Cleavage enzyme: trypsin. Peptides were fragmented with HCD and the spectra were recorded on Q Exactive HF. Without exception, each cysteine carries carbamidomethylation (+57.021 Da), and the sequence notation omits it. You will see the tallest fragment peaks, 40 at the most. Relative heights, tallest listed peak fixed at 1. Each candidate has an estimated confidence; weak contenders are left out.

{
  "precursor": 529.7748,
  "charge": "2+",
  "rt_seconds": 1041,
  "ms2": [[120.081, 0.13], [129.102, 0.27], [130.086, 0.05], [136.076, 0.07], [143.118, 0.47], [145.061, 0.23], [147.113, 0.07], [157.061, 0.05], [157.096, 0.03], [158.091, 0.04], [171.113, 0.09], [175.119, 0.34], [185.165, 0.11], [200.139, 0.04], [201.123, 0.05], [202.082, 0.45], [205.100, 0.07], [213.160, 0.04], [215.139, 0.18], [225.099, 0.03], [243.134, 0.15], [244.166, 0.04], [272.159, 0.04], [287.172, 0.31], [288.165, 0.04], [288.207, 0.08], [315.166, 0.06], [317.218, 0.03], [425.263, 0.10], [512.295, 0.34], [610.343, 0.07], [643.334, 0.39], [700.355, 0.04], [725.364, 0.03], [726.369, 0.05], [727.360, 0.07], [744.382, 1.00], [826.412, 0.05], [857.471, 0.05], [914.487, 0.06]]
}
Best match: SGGITMSHLR [99%]
Calculated mass: 1057.5339 Da
Mass error: +1.1 ppm
Share of listed intensity explained: 74%
Backbone bonds with an ion: 7 of 9
Neutral mass: 1057.535 Da
Matched peaks: 143.118 [internal-GI-CO], 145.061 [b2], 158.091 [y1-NH3], 171.113 [internal-GI], 175.119 [y1], 202.082 [b3], 215.139 [internal-IT], 225.099 [internal-SH], 272.159 [internal-GIT], 287.172 [a4], 315.166 [b4], 425.263 [y3], 512.295 [y4], 643.334 [y5], 726.369 [y6-H2O], 727.360 [y6-NH3], 744.382 [y6], 857.471 [y7], 914.487 [y8]